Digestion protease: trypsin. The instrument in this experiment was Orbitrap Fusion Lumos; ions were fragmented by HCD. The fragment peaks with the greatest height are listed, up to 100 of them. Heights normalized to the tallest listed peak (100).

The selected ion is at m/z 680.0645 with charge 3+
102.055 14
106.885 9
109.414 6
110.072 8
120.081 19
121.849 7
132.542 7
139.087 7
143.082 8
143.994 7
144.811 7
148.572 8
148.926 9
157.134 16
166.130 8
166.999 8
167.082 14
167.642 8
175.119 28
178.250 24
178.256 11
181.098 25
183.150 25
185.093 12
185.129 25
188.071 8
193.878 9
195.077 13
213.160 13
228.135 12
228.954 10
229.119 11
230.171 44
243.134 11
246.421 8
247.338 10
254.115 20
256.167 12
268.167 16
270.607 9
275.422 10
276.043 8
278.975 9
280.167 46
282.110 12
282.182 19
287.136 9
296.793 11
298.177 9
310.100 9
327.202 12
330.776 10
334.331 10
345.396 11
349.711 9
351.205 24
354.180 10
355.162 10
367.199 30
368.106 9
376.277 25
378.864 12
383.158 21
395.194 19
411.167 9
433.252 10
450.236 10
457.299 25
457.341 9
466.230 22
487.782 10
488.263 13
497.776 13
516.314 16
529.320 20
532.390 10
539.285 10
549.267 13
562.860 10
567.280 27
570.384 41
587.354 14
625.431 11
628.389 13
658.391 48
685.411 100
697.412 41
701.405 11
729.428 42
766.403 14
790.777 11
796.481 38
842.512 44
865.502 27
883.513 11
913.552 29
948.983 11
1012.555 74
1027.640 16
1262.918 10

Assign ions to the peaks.
102.055 Imm-E, 175.119 y1, 230.171 cleaved tag, 256.167 internal-ALA, 287.136 y2-NH3, 327.202 internal-ALAA, 457.299 b2, 516.314 y4, 570.384 b3, 587.354 y5, 658.391 y6, 685.411 b4, 729.428 y7, 842.512 y8, 865.502 b6-H2O, 883.513 b6, 913.552 y9, 1012.555 b7

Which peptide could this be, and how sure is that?
[TMT6plex]-NLIDPTEIALAAALVQ[Deamidated]R
How sure: 0.99
Other contenders: none found

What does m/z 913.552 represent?
Peak at m/z 913.552, assigned y9: the last 9 residues (ALAAALVQR), charge 1+.

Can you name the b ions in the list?
b2, b3, b4, b6 and b7.

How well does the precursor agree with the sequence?
m/z calculated: 680.0630. Resulting error: +2.1 ppm.